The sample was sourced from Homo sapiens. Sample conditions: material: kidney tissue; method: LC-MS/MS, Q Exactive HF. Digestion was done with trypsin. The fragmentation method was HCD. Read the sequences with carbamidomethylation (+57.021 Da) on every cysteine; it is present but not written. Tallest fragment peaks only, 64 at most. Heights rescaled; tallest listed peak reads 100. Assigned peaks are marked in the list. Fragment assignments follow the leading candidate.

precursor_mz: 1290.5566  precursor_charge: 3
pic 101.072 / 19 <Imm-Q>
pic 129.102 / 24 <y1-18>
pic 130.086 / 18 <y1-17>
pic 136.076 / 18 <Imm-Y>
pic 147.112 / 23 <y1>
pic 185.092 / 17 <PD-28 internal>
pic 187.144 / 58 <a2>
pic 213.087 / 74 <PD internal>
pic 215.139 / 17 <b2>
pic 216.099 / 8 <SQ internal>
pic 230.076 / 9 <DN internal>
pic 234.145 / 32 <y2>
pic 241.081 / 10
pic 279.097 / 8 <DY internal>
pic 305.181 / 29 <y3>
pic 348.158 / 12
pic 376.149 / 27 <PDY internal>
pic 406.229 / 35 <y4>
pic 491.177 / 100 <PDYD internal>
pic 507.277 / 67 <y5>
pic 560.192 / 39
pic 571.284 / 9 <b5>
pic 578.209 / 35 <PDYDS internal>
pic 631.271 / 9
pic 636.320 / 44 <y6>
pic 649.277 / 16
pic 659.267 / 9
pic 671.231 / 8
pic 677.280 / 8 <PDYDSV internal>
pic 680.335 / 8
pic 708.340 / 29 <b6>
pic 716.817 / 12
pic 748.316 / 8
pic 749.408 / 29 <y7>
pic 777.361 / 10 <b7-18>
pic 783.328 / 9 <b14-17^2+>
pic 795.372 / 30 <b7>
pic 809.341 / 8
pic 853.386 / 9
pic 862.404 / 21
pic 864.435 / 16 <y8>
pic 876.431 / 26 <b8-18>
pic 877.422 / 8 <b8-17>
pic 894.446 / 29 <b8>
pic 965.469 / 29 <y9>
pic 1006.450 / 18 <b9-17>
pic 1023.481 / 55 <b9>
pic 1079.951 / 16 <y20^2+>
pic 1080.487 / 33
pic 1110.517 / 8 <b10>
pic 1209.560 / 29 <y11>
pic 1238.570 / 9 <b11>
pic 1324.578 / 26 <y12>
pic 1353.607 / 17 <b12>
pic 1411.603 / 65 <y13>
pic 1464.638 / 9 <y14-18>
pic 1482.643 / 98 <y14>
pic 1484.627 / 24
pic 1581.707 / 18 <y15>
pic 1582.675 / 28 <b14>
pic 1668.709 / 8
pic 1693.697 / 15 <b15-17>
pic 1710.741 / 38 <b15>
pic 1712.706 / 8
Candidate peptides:
#1 TINNQHSVESQDNDQPDYDSVASDEDTDLETTASK selected as M+1, probable, 90%
Formula: C155H238N44O72; Monoisotopic mass: 3867.6315 Da; Bond coverage: 25 of 34; Protein: ARF GTPase-activating protein GIT2 (GIT2, Q14161); Residues: 375-409; Protein's organism: Homo sapiens; Order taken from the database: T1-I2, N3-Q5, N13-D14, P16-S20, E25-D26